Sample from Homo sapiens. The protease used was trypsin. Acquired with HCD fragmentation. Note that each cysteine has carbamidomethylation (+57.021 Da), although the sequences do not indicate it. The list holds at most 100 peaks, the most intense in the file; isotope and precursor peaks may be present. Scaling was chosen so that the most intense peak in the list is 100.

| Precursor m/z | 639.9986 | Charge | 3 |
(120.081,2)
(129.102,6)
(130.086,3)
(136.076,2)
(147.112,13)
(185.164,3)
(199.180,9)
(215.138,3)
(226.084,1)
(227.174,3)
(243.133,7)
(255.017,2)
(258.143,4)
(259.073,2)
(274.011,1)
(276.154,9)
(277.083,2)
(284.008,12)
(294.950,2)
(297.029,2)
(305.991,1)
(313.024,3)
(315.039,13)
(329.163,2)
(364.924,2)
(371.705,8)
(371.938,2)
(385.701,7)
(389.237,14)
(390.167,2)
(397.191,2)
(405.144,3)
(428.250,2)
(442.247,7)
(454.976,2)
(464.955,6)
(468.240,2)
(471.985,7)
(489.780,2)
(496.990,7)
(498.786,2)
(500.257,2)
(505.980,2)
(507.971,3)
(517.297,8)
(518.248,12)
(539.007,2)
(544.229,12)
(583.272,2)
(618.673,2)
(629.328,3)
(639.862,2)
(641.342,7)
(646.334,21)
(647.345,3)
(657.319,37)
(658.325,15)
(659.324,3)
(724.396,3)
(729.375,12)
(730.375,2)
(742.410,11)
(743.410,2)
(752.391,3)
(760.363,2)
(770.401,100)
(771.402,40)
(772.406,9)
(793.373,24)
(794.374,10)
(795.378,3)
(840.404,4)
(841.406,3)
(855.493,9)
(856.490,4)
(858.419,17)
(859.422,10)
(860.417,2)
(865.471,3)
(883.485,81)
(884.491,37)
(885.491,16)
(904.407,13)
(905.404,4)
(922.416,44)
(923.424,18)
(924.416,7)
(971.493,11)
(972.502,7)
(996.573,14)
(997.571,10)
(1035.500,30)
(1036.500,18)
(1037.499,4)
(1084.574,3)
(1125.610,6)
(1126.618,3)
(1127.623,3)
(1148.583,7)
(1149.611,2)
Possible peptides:
  EREELLLLEM(+15.99)EQLEK - 99%
Molecular formula: C82H140N20O30S
Error: -1.3 ppm
Share of listed intensity explained: 83%
Backbone bonds with an ion: 11 of 14
From protein: Serine/threonine-protein phosphatase 4 regulatory subunit 4 (PPP4R4, Q6NUP7)
Residues: 700-714
Taxon: Homo sapiens
Fragment matches: 129.102 y1-H2O | 130.086 y1-NH3 | 147.112 y1 | 199.180 internal LL-CO | 215.138 internal EL-CO | 227.174 internal LL | 243.133 internal EL | 258.143 y2-H2O | 259.073 internal EM(+15.99)-H2O | 276.154 y2 | 277.083 internal EM(+15.99) | 329.163 b5(2+) | 385.701 b6(2+) | 389.237 y3 | 390.167 internal LEM(+15.99) | 397.191 y6(2+) | 405.144 internal M(+15.99)EQ | 442.247 b7(2+) | 489.780 b8-H2O(2+) | 498.786 b8(2+) | 517.297 y4 | 518.248 y8(2+) | 544.229 b4 | 646.334 y5 | 657.319 b5 | 658.325 b5 isotope | 659.324 b5 2nd isotope | 729.375 y6-CH4SO | 730.375 y6-CH4SO isotope | 742.410 a6 | 743.410 a6 isotope | 770.401 b6 | 771.402 b6 isotope | 772.406 b6 2nd isotope | 793.373 y6 | 794.374 y6 isotope | 795.378 y6 2nd isotope | 855.493 a7 | 856.490 a7 isotope | 858.419 y7-CH4SO | 859.422 y7-CH4SO isotope | 865.471 b7-H2O | 883.485 b7 | 884.491 b7 isotope | 885.491 b7 2nd isotope | 904.407 y7-H2O | 905.404 y7-H2O isotope | 922.416 y7 | 923.424 y7 isotope | 996.573 b8 | 997.571 b8 isotope | 1035.500 y8 | 1036.500 y8 isotope | 1037.499 y8 2nd isotope | 1125.610 b9 | 1126.618 b9 isotope | 1127.623 b9 2nd isotope | 1148.583 y9